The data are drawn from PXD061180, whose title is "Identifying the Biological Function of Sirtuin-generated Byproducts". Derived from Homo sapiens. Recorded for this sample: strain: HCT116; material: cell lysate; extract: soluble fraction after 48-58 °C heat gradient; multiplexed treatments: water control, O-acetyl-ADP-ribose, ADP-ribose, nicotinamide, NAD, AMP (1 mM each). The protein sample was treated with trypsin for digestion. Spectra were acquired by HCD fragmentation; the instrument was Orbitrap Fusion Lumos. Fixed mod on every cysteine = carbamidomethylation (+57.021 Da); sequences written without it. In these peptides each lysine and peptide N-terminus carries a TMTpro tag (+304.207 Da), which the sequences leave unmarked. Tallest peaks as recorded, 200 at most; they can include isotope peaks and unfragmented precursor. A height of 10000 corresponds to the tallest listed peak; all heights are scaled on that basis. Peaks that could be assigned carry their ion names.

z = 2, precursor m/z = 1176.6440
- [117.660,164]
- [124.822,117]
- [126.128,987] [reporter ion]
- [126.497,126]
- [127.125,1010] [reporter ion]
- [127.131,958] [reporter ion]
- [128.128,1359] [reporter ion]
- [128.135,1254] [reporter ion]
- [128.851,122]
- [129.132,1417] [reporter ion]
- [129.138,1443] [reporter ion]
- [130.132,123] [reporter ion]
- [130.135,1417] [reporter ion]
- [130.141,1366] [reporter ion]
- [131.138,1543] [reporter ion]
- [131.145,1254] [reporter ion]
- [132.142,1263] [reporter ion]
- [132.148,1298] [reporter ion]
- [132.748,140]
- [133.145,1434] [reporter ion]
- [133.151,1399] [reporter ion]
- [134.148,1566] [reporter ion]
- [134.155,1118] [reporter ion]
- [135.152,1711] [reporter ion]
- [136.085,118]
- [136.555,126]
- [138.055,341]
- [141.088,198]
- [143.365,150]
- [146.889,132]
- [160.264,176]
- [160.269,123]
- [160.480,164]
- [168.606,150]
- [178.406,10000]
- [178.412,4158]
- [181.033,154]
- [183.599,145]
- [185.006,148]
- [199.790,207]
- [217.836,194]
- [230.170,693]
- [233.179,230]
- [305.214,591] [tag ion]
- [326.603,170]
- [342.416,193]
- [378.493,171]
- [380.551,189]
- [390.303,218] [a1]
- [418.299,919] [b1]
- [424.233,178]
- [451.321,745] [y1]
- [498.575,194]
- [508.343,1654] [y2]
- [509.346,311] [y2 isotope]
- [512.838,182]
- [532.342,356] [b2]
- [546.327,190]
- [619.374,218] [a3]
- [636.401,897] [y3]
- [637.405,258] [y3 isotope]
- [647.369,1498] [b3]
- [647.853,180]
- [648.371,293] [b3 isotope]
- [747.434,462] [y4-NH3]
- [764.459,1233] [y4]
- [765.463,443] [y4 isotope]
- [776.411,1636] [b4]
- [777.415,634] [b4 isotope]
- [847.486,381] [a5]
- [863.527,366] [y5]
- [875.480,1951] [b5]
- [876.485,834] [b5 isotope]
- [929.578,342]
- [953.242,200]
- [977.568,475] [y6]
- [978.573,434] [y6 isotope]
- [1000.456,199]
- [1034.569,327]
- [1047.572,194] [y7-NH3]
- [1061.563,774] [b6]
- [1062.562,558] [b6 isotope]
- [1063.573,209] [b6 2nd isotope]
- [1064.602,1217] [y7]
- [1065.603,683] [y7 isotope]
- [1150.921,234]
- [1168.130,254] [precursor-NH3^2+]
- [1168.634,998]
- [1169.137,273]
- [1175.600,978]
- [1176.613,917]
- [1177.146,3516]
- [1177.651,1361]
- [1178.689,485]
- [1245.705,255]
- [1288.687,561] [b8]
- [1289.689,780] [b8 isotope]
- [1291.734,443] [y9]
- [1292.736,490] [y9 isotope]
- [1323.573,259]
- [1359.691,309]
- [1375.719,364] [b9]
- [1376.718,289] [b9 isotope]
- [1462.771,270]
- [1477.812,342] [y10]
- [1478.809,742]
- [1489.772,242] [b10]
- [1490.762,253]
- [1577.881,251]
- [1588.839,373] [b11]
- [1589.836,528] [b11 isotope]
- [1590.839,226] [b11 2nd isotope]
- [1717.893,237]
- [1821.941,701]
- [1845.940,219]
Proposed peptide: LNDEVWNLSNVQQGK
Estimated confidence: very strong, 99%
Lower-ranked matches: none found
Elemental formula: C91[13C]14H168N24[15N]4O32 | Calculated mass: 2351.2731 Da | Share of listed intensity explained: 60% | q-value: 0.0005 | Source protein: Quinone oxidoreductase-like protein 1 (CRYZL1, O95825) | Location: 285-299 | Species: Homo sapiens | Residues the ladder does not order: N7-L8